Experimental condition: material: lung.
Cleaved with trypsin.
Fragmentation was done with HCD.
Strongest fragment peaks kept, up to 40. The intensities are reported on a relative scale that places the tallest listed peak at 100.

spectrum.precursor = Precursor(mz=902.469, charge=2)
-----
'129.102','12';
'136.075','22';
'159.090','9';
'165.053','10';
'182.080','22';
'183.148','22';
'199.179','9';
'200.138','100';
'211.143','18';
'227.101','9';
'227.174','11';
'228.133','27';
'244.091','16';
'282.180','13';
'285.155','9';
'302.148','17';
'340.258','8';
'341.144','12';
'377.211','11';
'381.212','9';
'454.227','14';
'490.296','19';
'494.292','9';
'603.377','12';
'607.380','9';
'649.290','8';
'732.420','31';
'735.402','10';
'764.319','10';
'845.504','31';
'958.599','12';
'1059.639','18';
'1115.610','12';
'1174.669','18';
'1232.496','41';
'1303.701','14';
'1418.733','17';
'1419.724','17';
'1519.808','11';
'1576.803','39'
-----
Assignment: [+57.0215]-GLGTDEDTLIEILTTR
P(correct): 0.65
Observed mass: 1802.923 Da
Fragment matches: [(200.138, "a2"), (1576.803, "y14"), (845.504, "y7"), (732.420, "y6"), (228.133, "b2"), (490.296, "y4"), (1059.639, "y9"), (1174.669, "y10"), (1418.733, "y12"), (1303.701, "y11"), (603.377, "y5"), (958.599, "y8"), (377.211, "y3"), (227.174, "int(LI)"), (199.179, "int(LI-CO)"), (285.155, "b3")]